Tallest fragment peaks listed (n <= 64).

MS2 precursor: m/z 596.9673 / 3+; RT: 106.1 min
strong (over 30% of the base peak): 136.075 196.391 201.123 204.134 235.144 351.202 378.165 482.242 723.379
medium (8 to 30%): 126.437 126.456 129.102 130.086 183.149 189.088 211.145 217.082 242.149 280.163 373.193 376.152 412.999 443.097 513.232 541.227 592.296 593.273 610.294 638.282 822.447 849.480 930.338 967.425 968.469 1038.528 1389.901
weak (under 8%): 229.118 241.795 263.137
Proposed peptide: YVDYPLSEVLQMFGK (99%)
Chemical formula: C84H125N17O24S
Calculated monoisotopic mass: 1787.8804 Da
Precursor error: -0.2 ppm
Bonds covered: 11 of 14
Source protein: RNA helicase (SMACR_04342, A0A8S9A3V3)
Position in protein: 1730-1744
Taxon: Sordaria macrospora
Measured neutral mass: 1787.880 Da
Interpreted peaks:
204.134,y2
351.202,y3
482.242,y4
610.294,y5
723.379,y6
822.447,y7
1038.528,y9
263.137,b2
378.165,b3
541.227,b4
638.282,b5
967.425,b8
129.102,y1-H2O
130.086,y1-NH3
593.273,y5-NH3
235.144,a2
513.232,a4
183.149,internal PL-CO
189.088,internal SE-CO
201.123,internal LS
211.145,internal PL
217.082,internal SE
229.118,internal EV
242.149,internal LQ
136.075,imm. Y

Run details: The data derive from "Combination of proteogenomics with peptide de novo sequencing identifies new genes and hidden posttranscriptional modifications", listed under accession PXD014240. Sample organism: Sordaria macrospora. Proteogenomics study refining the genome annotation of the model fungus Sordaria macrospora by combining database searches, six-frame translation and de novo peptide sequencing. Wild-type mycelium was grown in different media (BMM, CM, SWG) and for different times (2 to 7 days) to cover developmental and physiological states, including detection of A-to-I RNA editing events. Sample details: strain: R19027 (wild type); genotype: wild type; genome: PRJNA391581; material: mycelium; time: 7 days; medium: BMM liquid medium; method: trypsin digestion, pH 8. Enzyme used for proteolysis: trypsin.